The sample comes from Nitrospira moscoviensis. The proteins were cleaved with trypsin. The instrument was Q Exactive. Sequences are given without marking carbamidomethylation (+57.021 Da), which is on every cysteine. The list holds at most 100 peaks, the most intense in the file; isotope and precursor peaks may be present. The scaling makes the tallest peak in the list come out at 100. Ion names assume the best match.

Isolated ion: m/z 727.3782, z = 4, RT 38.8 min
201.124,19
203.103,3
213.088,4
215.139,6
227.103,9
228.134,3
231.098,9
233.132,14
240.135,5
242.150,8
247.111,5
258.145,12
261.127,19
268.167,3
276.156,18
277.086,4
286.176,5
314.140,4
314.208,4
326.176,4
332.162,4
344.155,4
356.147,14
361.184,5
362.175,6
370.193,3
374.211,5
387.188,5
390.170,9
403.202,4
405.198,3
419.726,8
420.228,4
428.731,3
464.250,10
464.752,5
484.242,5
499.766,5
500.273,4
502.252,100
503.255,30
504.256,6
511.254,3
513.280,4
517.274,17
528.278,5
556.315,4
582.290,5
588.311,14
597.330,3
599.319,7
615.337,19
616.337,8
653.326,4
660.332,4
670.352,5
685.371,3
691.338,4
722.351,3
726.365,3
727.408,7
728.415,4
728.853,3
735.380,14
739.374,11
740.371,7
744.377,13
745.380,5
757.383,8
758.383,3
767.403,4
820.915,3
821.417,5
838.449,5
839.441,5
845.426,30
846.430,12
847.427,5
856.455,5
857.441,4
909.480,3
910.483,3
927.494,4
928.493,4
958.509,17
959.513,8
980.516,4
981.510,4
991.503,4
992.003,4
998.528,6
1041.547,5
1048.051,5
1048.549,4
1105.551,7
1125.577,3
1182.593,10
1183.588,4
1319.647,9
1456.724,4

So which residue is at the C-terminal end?
Lysine, K.

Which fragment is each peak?
- y2, 276.156
- y3, 405.198
- y3++, 203.103
- y4, 502.252
- y5, 615.337
- y6, 744.377
- y7, 845.426
- y8, 958.509
- y9, 1105.551
- b3, 286.176
- b5, 528.278
- b6, 599.319
- b7, 670.352
- b8, 757.383
- b9, 856.455
- b10, 927.494
- b11, 998.528
- y2-H2O, 258.145
- y3-H2O, 387.188
- y4-H2O, 484.242
- y5-H2O, 597.330
- y9-CH4SO, 1041.547
- b3-H2O, 268.167
- b5-NH3, 511.254
- b6-NH3, 582.290
- b7-NH3, 653.326
- b8-H2O, 739.374
- b9-H2O, 838.449
- b10-H2O, 909.480
- b11-H2O, 980.516
- b11-NH3, 981.510
- int(TE-H2O), 213.088
- int(LT), 215.139
- int(PE), 227.103
- int(TE), 231.098
- int(LM[+15.9949]-CO), 233.132
- int(LQ), 242.150
- int(VM[+15.9949]), 247.111
- int(LM[+15.9949]), 261.127
- int(ALM[+15.9949]), 332.162
- int(NAAS), 344.155
- int(PEE), 356.147
- int(M[+15.9949]LT), 362.175
- int(LM[+15.9949]L), 374.211
- int(AALM[+15.9949]), 403.202
- y4 M+1, 503.255
- y4 M+2, 504.256
- y5 M+1, 616.337
- b8-H2O M+1, 740.371
- y6 M+1, 745.380
- b8 M+1, 758.383
- y7 M+1, 846.430
- y7 M+2, 847.427
- b10-H2O M+1, 910.483
- b10 M+1, 928.493
- y8 M+1, 959.513

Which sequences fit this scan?
TALQNAASVAALM[+15.9949]LTTEVM[+15.9949]ITEIPEEK (confident)